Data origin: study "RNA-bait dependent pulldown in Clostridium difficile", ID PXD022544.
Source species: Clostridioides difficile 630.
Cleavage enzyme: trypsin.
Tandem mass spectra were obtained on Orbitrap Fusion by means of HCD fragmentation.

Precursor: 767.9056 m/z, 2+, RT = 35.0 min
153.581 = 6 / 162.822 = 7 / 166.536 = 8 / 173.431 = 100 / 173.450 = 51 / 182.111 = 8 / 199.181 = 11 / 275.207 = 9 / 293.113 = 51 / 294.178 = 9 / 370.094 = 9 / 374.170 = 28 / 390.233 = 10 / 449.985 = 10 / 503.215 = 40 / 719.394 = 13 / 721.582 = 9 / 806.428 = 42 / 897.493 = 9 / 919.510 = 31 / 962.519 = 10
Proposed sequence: [Gln->pyro-Glu]-QVYELLSSEIDKK (firm)
PTMs: cyclisation to pyroglutamate on the N-terminus; Theoretical neutral mass: 1533.7926 Da; Share of listed intensity explained: 37%; Cleavages seen: 7 of 12; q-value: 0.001; Species: Clostridioides difficile; Observed mass: 1533.797 Da; Stretches of unproven order: Q1-Y3, S8-I10
Fragment annotation:
* 275.21 = y2
* 374.17 = b3
* 390.23 = y3
* 503.22 = b4
* 719.39 = y6
* 806.43 = y7
* 919.51 = y8